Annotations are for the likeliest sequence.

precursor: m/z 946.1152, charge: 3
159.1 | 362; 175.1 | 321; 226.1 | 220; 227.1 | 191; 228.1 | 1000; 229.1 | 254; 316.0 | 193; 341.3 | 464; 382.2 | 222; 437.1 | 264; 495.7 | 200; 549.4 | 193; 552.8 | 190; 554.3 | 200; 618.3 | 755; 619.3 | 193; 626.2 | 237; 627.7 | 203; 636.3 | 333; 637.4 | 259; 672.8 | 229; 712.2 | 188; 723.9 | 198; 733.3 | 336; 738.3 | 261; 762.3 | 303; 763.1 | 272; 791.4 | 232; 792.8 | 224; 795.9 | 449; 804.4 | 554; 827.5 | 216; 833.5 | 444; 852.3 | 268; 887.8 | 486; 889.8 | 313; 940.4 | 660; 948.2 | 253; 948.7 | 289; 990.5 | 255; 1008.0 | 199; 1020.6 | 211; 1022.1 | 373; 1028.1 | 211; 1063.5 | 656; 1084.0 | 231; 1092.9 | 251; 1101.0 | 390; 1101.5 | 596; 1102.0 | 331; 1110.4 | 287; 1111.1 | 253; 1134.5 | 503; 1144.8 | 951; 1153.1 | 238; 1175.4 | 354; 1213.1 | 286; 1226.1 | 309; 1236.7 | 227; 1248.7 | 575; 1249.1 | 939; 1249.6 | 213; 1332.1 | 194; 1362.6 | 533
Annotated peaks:
ion	m/z
y1	175.1
y6	618.3
y7	733.3
y10	1063.5
y11	1134.5
y13	1362.6
y20²⁺	1101.0
y21²⁺	1144.8
y22²⁺	1213.1
y23²⁺	1248.7
b2	228.1
b3	341.3
b5	549.4
b6	636.3
b8	804.4
b9	990.5
b9²⁺	495.7
b13²⁺	738.3
b14²⁺	795.9
b15²⁺	852.3
b16²⁺	887.8
b20²⁺	1110.4
b25²⁺	1332.1
y18-H2O²⁺	1008.0
precursor-H2O³⁺	940.4
imm(W)	159.1
y6 iso1	619.3
Plausible peptides:
1) (cam)-IGIAHSPAWFEAHDLADSQDGASIDR	65%
2) something unlisted	35%
Neutral mass: 2835.324 Da

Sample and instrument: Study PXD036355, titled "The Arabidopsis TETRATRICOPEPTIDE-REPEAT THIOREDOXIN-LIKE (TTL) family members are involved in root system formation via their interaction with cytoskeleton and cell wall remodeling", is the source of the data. Source species: Arabidopsis thaliana. Sample details: material: seedlings (2-week-old); extract: anti-GFP immunoprecipitate. The proteins underwent trypsin digestion. Spectra from Orbitrap Fusion. Fragments were measured at unit resolution, so match them within 0.5 m/z.